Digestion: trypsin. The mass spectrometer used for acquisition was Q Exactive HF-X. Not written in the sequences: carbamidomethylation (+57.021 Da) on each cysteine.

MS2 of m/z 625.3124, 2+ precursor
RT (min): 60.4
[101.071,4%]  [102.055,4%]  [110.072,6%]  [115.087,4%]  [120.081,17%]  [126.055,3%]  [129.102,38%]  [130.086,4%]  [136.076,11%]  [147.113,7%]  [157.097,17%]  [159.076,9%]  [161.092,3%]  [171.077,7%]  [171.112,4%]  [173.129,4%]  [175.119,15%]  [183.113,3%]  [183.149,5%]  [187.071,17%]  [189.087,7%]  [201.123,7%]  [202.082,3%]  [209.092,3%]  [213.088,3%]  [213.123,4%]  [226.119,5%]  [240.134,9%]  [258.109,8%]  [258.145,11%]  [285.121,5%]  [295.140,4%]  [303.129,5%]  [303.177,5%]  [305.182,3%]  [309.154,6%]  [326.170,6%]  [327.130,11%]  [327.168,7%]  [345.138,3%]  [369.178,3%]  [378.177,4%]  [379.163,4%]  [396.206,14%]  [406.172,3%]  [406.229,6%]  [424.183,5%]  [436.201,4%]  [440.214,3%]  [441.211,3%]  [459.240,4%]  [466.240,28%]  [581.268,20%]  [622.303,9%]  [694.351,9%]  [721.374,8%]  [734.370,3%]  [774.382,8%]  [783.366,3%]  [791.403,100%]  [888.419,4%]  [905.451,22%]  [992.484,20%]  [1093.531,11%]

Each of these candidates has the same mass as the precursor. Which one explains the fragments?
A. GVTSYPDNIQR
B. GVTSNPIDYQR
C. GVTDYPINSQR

Result: B, GVTSNPIDYQR.

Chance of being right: 99%
Assignments: 101.071 -> Q immonium | 129.102 -> a2 | 136.076 -> Y immonium | 157.097 -> b2 | 161.092 -> int. TS-CO | 171.077 -> int. TS-H2O | 173.129 -> int. VT-CO | 175.119 -> y1 | 183.113 -> int. VT-H2O | 189.087 -> int. TS | 201.123 -> int. VT | 202.082 -> int. SN | 240.134 -> b3-H2O | 258.145 -> b3 | 285.121 -> int. TSN-H2O | 303.129 -> int. TSN | 303.177 -> y2 | 326.170 -> int. PID | 327.168 -> b4-H2O | 396.206 -> y6²⁺ | 440.214 -> int. NPID | 441.211 -> b5-H2O | 466.240 -> y3 | 581.268 -> y4 | 694.351 -> y5 | 774.382 -> y6-NH3 | 791.403 -> y6 | 888.419 -> y7-NH3 | 905.451 -> y7 | 992.484 -> y8 | 1093.531 -> y9